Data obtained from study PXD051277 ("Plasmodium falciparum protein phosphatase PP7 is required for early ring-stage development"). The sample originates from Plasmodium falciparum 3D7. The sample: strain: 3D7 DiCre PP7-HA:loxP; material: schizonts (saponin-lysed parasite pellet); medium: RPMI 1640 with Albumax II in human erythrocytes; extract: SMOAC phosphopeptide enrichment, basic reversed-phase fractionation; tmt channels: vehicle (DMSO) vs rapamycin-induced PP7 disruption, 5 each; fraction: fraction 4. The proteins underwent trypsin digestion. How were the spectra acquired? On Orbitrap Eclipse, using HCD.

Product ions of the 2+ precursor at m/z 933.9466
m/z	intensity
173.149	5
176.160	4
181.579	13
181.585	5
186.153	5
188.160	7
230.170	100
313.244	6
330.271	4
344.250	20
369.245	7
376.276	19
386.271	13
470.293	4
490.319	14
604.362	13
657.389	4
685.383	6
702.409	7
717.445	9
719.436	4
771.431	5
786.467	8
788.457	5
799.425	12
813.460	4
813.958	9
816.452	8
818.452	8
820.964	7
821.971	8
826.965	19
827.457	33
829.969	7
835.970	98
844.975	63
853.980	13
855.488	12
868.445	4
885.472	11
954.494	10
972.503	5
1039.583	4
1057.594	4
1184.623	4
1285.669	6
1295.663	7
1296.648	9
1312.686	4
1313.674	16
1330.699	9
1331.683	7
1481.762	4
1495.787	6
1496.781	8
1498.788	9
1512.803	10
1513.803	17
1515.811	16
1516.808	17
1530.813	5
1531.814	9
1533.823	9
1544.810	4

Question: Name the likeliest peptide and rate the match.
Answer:
* [+229.1629]-RTSQNS[+79.9663]S[+79.9663]INNK[+229.1629] (99%)

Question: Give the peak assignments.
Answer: 376.276 = y1 +K[+229.1629]; 490.319 = y2 +N; 604.362 = y3 +N; 717.445 = y4 +I; 386.271 = b1 +[+229.1629]-R; 702.409 = b4 +TSQ; 816.452 = b5 +N; 786.467 = y5-H3PO4; 470.293 = b2-NH3; 685.383 = b4-NH3; 799.425 = b5-NH3; 885.472 = b6-H3PO4; 788.457 = a5; 230.170 = cleaved tag